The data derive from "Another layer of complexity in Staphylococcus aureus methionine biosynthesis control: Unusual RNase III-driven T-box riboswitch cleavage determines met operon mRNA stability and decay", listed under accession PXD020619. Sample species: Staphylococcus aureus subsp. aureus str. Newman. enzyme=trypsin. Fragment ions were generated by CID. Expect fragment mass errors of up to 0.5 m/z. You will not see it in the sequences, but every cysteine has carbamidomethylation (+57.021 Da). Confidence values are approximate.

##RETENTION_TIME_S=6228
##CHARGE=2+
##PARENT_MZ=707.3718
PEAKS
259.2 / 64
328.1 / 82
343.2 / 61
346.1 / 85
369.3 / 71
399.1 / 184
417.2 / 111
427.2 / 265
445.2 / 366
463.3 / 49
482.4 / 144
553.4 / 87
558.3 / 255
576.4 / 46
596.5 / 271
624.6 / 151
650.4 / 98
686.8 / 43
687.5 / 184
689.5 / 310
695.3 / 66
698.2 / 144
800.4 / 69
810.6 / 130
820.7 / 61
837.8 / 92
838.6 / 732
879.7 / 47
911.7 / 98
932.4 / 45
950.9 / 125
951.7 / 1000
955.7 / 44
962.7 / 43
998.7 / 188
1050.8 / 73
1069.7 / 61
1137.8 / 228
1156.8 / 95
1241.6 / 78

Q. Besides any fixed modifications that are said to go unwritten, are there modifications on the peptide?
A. Yes. To be listed: oxidation on M2 and a heavy SILAC label on K12.

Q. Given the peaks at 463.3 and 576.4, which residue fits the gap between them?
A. Subtraction gives 113.1, which matches the residue mass of leucine or isoleucine (L/I) (113.1).

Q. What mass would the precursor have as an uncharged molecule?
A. That works out to 1412.729 Da: (m/z − 1.00728) × 2.

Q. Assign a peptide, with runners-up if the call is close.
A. EM[Oxidation]SVLELNDLVK[Label:13C(6)15N(2)]
Posterior probability: 0.99

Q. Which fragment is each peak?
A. 482.4 [y4] | 596.5 [y5] | 838.6 [y7] | 951.7 [y8] | 1050.8 [y9] | 1137.8 [y10] | 463.3 [b4] | 576.4 [b5] | 820.7 [y7-H2O] | 259.2 [b2-H2O] | 346.1 [b3-H2O] | 445.2 [b4-H2O] | 558.3 [b5-H2O] | 687.5 [b6-H2O] | 800.4 [b7-H2O] | 1241.6 [b11-H2O]

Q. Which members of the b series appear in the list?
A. b4 and b5.